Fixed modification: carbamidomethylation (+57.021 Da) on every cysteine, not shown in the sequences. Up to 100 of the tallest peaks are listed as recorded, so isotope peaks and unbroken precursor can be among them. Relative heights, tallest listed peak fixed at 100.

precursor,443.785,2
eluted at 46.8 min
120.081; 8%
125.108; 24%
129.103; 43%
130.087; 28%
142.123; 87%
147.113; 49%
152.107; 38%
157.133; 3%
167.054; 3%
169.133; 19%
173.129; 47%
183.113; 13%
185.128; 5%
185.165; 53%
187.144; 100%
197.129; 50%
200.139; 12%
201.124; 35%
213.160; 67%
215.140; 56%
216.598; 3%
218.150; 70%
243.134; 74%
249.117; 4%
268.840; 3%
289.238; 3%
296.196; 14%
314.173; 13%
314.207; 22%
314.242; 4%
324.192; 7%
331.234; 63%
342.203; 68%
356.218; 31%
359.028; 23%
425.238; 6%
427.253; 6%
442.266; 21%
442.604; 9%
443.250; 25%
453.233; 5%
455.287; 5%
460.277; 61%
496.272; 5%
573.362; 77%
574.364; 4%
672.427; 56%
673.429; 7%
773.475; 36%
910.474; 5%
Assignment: LTVIELAK
ID confidence: 0.99
Bonds covered: 7 of 7
Neutral mass: 885.555 Da
Residues the ladder does not order: none
Peak annotations: y1-H2O 129.103, y1-NH3 130.087, y1 147.113, LA-CO internal 157.133, LA internal 185.128, VI-CO internal 185.165, a2 187.144, b2-H2O 197.129, y2-H2O 200.139, y2-NH3 201.124, VI internal 213.160, b2 215.140, y2 218.150, IE internal 243.134, b3-H2O 296.196, ELA internal 314.173, b3 314.207, VIE-H2O internal 324.192, y3 331.234, VIE internal 342.203, IEL internal 356.218, IELA internal 427.253, y4-H2O 442.266, TVIE internal 443.250, VIEL internal 455.287, y4 460.277, y5 573.362, y5 isotope 574.364, y6 672.427, y6 isotope 673.429, y7 773.475

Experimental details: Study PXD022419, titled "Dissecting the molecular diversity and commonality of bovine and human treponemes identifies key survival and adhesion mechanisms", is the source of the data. Experimental condition: material: cell pellet. Digestion was done with trypsin. Tandem mass spectra were obtained on Q Exactive.